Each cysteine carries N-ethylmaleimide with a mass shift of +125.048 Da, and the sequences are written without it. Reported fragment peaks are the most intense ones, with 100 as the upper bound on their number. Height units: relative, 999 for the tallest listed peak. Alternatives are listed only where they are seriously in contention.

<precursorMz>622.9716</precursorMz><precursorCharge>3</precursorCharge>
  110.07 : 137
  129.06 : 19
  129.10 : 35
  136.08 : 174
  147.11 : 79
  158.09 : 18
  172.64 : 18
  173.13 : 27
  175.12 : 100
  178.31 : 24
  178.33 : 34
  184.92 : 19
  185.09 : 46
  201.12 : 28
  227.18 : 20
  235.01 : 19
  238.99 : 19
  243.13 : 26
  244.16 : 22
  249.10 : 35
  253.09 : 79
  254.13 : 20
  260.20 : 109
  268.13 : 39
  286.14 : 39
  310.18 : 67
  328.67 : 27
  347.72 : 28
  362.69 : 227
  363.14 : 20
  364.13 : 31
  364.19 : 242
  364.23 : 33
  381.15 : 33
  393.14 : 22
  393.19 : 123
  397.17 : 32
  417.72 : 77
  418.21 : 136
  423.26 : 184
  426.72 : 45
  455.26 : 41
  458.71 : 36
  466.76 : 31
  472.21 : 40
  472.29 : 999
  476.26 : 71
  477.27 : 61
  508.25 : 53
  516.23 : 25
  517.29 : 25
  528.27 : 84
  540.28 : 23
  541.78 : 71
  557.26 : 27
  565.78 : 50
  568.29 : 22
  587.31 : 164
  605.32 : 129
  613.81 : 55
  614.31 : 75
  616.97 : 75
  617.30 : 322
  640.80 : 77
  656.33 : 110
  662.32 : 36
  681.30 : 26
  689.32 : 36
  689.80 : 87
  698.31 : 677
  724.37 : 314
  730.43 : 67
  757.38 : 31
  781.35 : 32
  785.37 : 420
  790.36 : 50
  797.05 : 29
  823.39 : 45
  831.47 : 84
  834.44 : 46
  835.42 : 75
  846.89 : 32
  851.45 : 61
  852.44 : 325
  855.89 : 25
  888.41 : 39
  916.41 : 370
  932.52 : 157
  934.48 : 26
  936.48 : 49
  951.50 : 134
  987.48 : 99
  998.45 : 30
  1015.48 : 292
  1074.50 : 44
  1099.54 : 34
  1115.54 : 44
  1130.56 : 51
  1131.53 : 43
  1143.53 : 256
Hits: {"RNWAQEMVQHDPSIR": "99%"}
PTMs: none
Molecular formula: C79H123N27O24S
Mass error: -1.4 ppm
Intensity explained: 69%
Interpreted peaks: y1 175.12 | y4 472.29 | y5 587.31 | y6 724.37 | y6++ 362.69 | y7 852.44 | y7++ 426.72 | y8 951.50 | y8++ 476.26 | y9++ 541.78 | b4 528.27 | b5 656.33 | b5++ 328.67 | b6 785.37 | b6++ 393.19 | b7 916.41 | b7++ 458.71 | b8 1015.48 | b8++ 508.25 | b9 1143.53 | b10++ 640.80 | b11++ 698.31 | b13++ 790.36 | b14++ 846.89 | y1-NH3 158.09 | y4-NH3 455.26 | y7-H2O++ 417.72 | y7-NH3++ 418.21 | y8-NH3 934.48 | b2-NH3 254.13 | b8-NH3 998.45 | b11-NH3++ 689.80 | b13-H2O++ 781.35 | a8 987.48 | a9 1115.54 | precursor-H2O+++ 616.97 | precursor-NH3+++ 617.30 | internal-SI-CO 173.13 | internal-PS 185.09 | internal-SI 201.12 | internal-HD 253.09 | internal-QHD 381.15 | immonium H 110.07

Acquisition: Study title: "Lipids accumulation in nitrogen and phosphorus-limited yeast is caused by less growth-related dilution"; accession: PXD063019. The study covers Yarrowia lipolytica and Rhodotorula toruloides. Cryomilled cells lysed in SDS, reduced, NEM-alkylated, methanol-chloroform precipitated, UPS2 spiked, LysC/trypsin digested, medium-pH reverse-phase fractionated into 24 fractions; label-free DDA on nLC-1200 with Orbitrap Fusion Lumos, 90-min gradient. Experimental condition: strain: IFO0880; material: cells; method: label-free data-dependent acquisition, Orbitrap Fusion Lumos. The sample was digested using trypsin. Fragmentation used: HCD.